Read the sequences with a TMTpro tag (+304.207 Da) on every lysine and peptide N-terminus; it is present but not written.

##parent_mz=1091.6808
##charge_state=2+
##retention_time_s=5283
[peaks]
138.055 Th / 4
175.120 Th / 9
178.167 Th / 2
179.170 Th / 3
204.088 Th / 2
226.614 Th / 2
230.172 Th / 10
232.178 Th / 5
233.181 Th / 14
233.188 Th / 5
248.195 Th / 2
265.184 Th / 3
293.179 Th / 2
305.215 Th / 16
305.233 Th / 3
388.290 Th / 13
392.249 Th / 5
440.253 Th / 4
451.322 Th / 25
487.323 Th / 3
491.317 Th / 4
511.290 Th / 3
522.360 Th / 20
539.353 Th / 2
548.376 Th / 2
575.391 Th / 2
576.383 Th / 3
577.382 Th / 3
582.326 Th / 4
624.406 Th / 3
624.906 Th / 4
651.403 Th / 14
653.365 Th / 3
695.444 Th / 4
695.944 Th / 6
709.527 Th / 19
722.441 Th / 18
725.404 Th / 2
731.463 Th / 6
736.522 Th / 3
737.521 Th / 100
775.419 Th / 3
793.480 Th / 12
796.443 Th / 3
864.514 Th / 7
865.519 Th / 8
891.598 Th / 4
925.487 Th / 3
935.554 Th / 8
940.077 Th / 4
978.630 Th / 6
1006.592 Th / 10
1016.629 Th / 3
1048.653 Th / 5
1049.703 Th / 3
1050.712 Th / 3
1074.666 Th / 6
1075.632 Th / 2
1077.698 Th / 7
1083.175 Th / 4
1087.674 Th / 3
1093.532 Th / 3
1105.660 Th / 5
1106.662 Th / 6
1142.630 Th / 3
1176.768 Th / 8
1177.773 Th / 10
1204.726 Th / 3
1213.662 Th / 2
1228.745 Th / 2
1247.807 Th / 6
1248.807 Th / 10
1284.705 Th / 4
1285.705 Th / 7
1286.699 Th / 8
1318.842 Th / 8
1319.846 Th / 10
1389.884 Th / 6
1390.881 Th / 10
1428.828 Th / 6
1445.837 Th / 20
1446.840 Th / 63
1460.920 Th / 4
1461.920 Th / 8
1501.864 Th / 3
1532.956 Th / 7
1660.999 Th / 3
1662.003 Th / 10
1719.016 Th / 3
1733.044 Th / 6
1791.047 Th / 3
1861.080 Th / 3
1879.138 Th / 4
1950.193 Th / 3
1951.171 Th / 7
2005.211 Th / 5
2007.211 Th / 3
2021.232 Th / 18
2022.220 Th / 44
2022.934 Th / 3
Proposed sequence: KPGSVVAAAAAEAK
Conf.: 99%
Modifications: only the fixed ones
Monoisotopic mass: 2181.3303 Da
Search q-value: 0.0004
Species: Mus musculus
Precursor neutral mass: 2181.347 Da
Explained peaks: tag ion = 305.215, PGSVV internal = 440.253, y1 = 451.322, PGSVVA internal = 511.290, y2 = 522.360, b7^2 = 624.406, b7^2+i = 624.906, y3 = 651.403, b9^2 = 695.444, b9^2+i = 695.944, a1 = 709.527, y4 = 722.441, b1 = 737.521, y5 = 793.480, y6 = 864.514, b3 = 891.598, y7 = 935.554, b4 = 978.630, y8 = 1006.592, a5 = 1049.703, a5+i = 1050.712, b5 = 1077.698, p-NH3^2 = 1083.175, y9 = 1105.660, y9+i = 1106.662, b6 = 1176.768, b6+i = 1177.773, y10 = 1204.726, b7 = 1247.807, b8 = 1318.842, b8+i = 1319.846, b9 = 1389.884, b9+i = 1390.881, y13 = 1445.837, b10 = 1460.920, b12 = 1660.999

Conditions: Sample from Mus musculus. Tissue fractions separated on short gels, in-gel trypsin digestion, TMT 18-plex labelling, pooling, basic pH RP offline fractionation, then nano C18 RP LC-MS/MS (90 min) on Orbitrap Exploris 480 in data-dependent HCD mode. Conditions of this sample: run type: fraction series; material: cerebellum; fraction: 20. Enzymatic digestion was performed using trypsin. For these measurements the instrument was Orbitrap Exploris 480 and fragmentation was done by HCD.